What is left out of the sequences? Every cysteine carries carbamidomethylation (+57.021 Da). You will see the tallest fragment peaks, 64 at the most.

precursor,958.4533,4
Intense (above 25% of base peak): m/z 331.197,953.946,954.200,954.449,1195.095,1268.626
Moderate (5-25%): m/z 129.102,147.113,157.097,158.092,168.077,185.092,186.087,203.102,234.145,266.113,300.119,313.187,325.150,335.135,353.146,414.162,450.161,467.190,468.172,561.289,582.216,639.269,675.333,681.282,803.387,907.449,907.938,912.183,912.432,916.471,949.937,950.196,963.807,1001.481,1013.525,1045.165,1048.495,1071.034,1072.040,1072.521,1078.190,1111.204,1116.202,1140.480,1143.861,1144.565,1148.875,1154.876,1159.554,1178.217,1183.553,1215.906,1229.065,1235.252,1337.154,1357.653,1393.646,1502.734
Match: QGPSDNVMNNTHFTFDLVGRGWPTGADIQNTEPSK, 99%
Elemental formula: C165H248N48O56S; Theoretical neutral mass: 3829.7754 Da; Bond coverage: 22 of 34; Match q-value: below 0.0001; Taxon: Trichoplusia ni; Measured neutral mass: 3829.784 Da; Order not fixed by the main ion series: Q1-G2, S4-D5, N9-T11, L17-V18, G19-W22, P23-T24, G25-D27, T31-E32
Annotated peaks: {"y1-H2O": 129.102, "y1": 147.113, "y3-H2O^2": 157.097, "a2": 158.092, "b2-H2O": 168.077, "internal PS": 185.092, "b2": 186.087, "y2": 234.145, "b3-NH3": 266.113, "internal PSD": 300.119, "y3-H2O": 313.187, "y3": 331.197, "b4-NH3": 353.146, "internal PSDN": 414.162, "b5-H2O": 467.190, "b5-NH3": 468.172, "y5": 561.289, "b6-NH3": 582.216, "b12-H2O^2": 639.269, "y6": 675.333, "b7-NH3": 681.282, "y7": 803.387, "y17^2": 907.449, "y33^4": 912.183, "y33^4 isotope": 912.432, "y8": 916.471, "parent-H2O^4": 953.946, "parent-NH3^4": 954.200, "parent-NH3^4 isotope": 954.449, "y27^3": 1001.481, "y19^2": 1013.525, "y28^3": 1045.165, "y20^2": 1071.034, "y29^3": 1078.190, "y30^3": 1116.202, "b11-H2O": 1140.480, "y21^2": 1144.565, "y11": 1159.554, "y32^3": 1183.553, "y22^2": 1195.095, "y33^3": 1215.906, "b22-NH3^2": 1229.065, "y23^2": 1268.626, "y24^2": 1337.154, "y13": 1357.653}

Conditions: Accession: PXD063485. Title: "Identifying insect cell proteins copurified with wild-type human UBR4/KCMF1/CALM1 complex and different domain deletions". Organism of origin: Trichoplusia ni. Recorded for this sample: strain: High Five cells; material: purified recombinant human UBR4/KCMF1/CALM1 complex with copurified insect proteins; extract: HisTrap affinity and size-exclusion purification. The proteins were cleaved with trypsin. Peptides were fragmented with HCD and the spectra were recorded on Orbitrap Exploris 480.